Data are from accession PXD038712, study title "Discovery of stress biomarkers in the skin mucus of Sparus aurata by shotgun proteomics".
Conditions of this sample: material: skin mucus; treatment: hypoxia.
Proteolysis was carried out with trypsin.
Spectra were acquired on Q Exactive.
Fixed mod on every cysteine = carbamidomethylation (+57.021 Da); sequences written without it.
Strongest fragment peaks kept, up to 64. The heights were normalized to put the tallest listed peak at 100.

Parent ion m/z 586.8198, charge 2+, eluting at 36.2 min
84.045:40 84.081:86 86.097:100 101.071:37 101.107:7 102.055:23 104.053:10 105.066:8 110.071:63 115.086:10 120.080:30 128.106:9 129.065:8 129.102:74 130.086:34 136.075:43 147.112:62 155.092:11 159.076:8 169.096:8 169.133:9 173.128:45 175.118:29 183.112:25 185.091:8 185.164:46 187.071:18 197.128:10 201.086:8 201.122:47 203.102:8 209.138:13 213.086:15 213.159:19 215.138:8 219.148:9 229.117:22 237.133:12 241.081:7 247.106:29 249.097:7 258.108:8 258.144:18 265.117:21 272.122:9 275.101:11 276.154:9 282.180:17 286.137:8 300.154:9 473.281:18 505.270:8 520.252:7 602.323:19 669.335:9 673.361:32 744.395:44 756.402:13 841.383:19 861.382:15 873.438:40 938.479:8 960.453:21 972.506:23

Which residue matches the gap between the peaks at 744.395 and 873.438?
Subtraction gives 129.043, which matches the residue mass of glutamate (E) (129.043).

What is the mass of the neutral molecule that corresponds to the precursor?
1171.625 Da. Working: subtract the proton mass 1.00728 from the m/z, then multiply by 2.

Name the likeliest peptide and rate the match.
VTVEAAEAVQR (firm)

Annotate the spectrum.
imm(E-H2O) at 84.05 | imm(Q) at 101.07 | imm(E) at 102.06 | a2 at 173.13 | y1 at 175.12 | b2-H2O at 183.11 | b2 at 201.12 | internal-EAA at 272.12 | b3-H2O at 282.18 | internal-VEA at 300.15 | y4 at 473.28 | y5 at 602.32 | y6 at 673.36 | y7 at 744.40 | y8 at 873.44 | y9 at 972.51